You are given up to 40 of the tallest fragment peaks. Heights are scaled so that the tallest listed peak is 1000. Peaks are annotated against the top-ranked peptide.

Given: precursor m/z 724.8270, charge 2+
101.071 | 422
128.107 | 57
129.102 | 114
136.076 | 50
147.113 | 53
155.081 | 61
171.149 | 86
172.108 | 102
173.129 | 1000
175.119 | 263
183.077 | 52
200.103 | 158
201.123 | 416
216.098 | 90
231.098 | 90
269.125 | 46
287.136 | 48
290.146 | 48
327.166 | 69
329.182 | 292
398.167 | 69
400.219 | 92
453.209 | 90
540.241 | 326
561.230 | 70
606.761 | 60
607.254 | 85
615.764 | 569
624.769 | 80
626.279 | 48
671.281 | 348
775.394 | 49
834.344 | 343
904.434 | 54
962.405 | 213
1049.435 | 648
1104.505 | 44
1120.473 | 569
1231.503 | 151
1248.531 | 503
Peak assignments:
ion	m/z
y1 +R	175.119
y2 +D	290.146
y3 +Y	453.209
y4 +S	540.241
y5 +M	671.281
y6 +Y	834.344
y7 +Q	962.405
y8 +S	1049.435
y9 +A	1120.473
y10 +Q	1248.531
y10^2	624.769
b2 +TV	201.123
b3 +Q	329.182
b4 +A	400.219
y10-NH3	1231.503
y10-H2O^2	615.764
a2	173.129
int. QA-CO	172.108
int. QA	200.103
int. SQ	216.098
int. QAS-H2O	269.125
int. QAS	287.136
imm(Q)	101.071
imm(Y)	136.076
Proposed peptide: TVQASQYMSYDR (99%)
Modified residues: none | Elemental formula: C61H93N17O22S | Theoretical neutral mass: 1447.6402 Da | Precursor mass error: -0.5 ppm | Protein's organism: Drosophila melanogaster | Precursor neutral mass: 1447.639 Da

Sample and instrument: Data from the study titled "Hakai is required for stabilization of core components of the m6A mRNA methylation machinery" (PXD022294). Source species: Drosophila melanogaster. Conditions of this sample: strain: S2R+; material: cells; genotype: control knockdown (lacZ dsRNA). Peptides were generated by digestion with trypsin. Fragmentation: HCD; instrument: Q Exactive Plus.